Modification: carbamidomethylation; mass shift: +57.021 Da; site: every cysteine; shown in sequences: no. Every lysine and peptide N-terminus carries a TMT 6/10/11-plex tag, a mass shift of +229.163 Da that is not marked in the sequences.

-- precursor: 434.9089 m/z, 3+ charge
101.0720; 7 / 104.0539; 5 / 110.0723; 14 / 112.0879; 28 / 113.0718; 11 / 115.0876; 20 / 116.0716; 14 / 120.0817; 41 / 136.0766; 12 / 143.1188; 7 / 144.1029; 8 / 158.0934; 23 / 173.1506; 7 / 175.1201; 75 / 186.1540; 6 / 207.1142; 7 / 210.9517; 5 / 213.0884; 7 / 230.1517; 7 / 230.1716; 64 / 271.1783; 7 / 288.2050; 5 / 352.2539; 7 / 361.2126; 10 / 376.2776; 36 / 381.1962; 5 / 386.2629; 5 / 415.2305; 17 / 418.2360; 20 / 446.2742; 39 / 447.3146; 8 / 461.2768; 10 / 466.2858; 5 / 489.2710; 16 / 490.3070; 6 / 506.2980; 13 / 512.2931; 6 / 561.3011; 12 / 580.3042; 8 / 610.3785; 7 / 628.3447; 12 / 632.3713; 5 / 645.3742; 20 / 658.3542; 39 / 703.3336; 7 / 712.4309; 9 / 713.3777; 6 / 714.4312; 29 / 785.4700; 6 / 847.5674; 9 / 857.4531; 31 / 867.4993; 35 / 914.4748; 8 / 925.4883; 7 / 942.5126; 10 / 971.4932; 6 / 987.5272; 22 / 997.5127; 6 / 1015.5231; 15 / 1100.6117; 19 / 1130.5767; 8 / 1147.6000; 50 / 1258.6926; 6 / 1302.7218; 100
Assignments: y(1) (175.1201), y(2) (288.2050), y(4) (446.2742), y(5) (561.3011), y(6) (658.3542), y(9) (942.5126), b(1) (361.2126), b(2) (418.2360), b(3) (489.2710), b(4) (645.3742), b(6) (857.4531), b(7) (914.4748), b(8) (1015.5231), y(1)-17 (158.0934), y(2)-17 (271.1783), y(9)-17 (925.4883), b(4)-17 (628.3447), b(8)-18 (997.5127), a(3) (461.2768), a(8) (987.5272), precursor (1302.7218), Imm-M (104.0539), Imm-R-17 (112.0879), whole tag (230.1716)
Ranking: {"MGARPDGTLR": "very strong, 99%"}
PTMs: only the fixed ones
Monoisotopic mass: 1301.7077 Da
Precursor mass error: -2.2 ppm
Explained intensity: 54%
Backbone bonds with an ion: 9 of 9
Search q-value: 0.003
Organism: Cupriavidus necator
Peptide ends: one end was not made by the enzyme
Order not shown by the fragments: none

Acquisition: Species of origin: Cupriavidus necator H16. Experimental condition: strain: H16; material: cells. Proteins were digested with trypsin. Mass spectrometer used: Q Exactive. Multiply charged fragments may be listed at their singly charged m/z, since the data were charge-deconvoluted.